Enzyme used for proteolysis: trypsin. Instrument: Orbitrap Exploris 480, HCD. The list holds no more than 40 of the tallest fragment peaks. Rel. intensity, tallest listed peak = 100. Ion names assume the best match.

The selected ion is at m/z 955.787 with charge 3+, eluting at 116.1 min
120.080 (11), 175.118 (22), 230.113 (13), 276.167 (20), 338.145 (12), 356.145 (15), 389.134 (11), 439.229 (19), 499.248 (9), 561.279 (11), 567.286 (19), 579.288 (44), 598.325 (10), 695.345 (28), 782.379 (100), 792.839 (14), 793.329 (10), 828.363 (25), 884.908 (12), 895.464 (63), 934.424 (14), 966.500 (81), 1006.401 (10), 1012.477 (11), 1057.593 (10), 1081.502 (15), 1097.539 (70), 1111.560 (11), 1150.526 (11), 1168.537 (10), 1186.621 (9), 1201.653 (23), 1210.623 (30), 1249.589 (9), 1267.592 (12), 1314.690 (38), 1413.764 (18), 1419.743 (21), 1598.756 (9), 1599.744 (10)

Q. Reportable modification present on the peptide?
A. No.

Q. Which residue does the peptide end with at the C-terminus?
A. That is arginine (R).

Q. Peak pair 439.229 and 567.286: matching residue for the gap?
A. The spacing comes out at 128.057. That corresponds to glutamine (Q), residue mass 128.059.

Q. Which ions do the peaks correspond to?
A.
782.379 y6
966.500 y8
1097.539 y9
895.464 y7
579.288 b5
1210.623 y10
695.345 y5
828.363 b15^2
175.118 y1
276.167 y2
567.286 y4
439.229 y3
1081.502 b9
356.145 int(PEE)
792.839 b14^2
934.424 b8
884.908 b16^2
1267.592 b11
338.145 b3
561.279 b5-18
120.080 imm F
1150.526 b10-18
1168.537 b10
1598.756 y14
1249.589 b11-18

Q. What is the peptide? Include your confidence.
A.
  EHALQPEEFSVSDDALMAISQQYTR: almost certain, 99%